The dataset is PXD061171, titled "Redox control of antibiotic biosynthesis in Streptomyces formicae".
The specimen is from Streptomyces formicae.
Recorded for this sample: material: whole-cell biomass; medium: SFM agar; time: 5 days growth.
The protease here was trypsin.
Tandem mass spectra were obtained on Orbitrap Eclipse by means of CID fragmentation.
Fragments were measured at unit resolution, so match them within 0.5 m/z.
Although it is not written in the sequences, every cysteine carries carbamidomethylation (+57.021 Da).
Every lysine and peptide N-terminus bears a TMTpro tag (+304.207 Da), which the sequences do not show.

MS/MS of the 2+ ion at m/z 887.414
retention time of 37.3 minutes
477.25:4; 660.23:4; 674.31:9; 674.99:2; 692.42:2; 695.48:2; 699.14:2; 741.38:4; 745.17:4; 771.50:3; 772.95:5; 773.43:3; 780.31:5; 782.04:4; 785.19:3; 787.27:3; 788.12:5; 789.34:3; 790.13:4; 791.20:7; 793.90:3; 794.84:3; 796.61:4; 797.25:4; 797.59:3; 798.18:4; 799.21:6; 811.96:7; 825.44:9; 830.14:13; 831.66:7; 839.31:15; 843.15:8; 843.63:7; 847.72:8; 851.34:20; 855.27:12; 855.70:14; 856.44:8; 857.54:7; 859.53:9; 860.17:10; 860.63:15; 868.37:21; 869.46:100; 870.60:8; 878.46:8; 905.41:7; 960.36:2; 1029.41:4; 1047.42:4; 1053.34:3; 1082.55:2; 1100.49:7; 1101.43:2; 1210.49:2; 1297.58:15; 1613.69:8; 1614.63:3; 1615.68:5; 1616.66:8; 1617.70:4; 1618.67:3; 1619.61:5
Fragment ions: 477.25 -> b2, 674.31 -> y6, 859.53 -> y8, 878.46 -> parent-H2O++, 960.36 -> y9, 1047.42 -> y10, 1082.55 -> b8-H2O, 1100.49 -> b8, 1101.43 -> b8 13C, 1210.49 -> y11, 1297.58 -> y12
Candidate sequences: {"GDSYSTNAPEESGR": "high, 90%"}
Modified residues: only the fixed ones; Calculated mass: 1772.8138 Da; Intensity explained: 13%; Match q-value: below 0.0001; Protein: DNA-binding protein in cluster with Type I restriction-modification system (KY5_2653c, A0A291Q7G7); Location: 240-253; Organism: Streptomyces formicae